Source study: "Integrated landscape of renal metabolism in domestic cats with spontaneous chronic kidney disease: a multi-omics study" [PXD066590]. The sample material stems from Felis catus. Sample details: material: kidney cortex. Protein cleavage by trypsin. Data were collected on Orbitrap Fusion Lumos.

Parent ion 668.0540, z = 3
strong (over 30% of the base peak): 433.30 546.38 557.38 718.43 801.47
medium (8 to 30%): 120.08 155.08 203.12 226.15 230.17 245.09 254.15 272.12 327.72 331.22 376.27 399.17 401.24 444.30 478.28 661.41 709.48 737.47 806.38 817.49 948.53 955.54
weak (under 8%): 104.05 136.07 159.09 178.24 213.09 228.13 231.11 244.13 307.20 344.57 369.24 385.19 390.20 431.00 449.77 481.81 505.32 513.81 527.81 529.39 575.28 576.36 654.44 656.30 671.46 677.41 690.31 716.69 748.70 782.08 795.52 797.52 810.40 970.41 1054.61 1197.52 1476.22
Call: [TMT6plex]-TLLPM[Oxidation]PGVMVGDIGK[TMT6plex]
Certainty: 99%
Close rivals: none close
Mods: a TMT 6/10/11-plex tag on the N-terminus, oxidation on M5 and a TMT 6/10/11-plex tag on K15
Elemental formula: C84[13C]8H158N18[15N]2O24S2
Monoisotopic mass: 2001.1408 Da
Organism: Felis catus
Precursor neutral mass: 2001.140 Da
Stretches of unproven order: P6-G7
Fragment ions: {"104.05": "imm M", "155.08": "internal PG", "203.12": "internal VM-CO", "230.17": "intact tag", "231.11": "internal VM", "245.09": "internal PM[Oxidation]", "254.15": "internal PGV", "272.12": "internal VGD", "331.22": "b1", "376.27": "y1", "385.19": "internal PGVM", "399.17": "internal PM[Oxidation]PG", "433.30": "y2", "444.30": "b2", "529.39": "a3", "546.38": "y3", "557.38": "b3", "654.44": "b4", "661.41": "y4", "718.43": "y5", "737.47": "b5-CH4SO", "801.47": "b5", "817.49": "y6", "948.53": "y7", "955.54": "b7", "1054.61": "b8"}